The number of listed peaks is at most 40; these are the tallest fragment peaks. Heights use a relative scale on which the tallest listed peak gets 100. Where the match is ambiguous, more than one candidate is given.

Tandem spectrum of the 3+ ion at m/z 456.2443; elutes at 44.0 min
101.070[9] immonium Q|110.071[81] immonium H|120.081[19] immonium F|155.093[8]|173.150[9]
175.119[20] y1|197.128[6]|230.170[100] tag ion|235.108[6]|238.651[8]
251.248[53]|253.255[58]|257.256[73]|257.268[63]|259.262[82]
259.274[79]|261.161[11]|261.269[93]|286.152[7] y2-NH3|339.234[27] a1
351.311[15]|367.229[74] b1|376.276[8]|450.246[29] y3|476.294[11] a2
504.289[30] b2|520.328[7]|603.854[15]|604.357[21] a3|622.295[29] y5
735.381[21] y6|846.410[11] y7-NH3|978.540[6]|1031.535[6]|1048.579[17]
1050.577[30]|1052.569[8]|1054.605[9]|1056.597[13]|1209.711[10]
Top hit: (+229.16)-HHQLGDFQR
Chance of being right: 99%
PTMs: a TMT 6/10/11-plex tag on the N-terminus | Precursor error: +0.4 ppm | Share of listed intensity explained: 41% | Backbone bonds with an ion: 6 of 8 | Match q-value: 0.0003 | Observed mass: 1365.711 Da

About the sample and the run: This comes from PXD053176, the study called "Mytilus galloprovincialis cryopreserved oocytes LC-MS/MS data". The analysed material came from Mytilus galloprovincialis. The sample: material: oocytes; multiplexed conditions: seawater control, DMSO 1.5 M, ethylene glycol 1.5 M, each cryoprotectant with flash freezing or monitored slow freezing; fraction: 4. Cleavage enzyme: trypsin. Mass spectrometer used: LTQ Orbitrap Elite.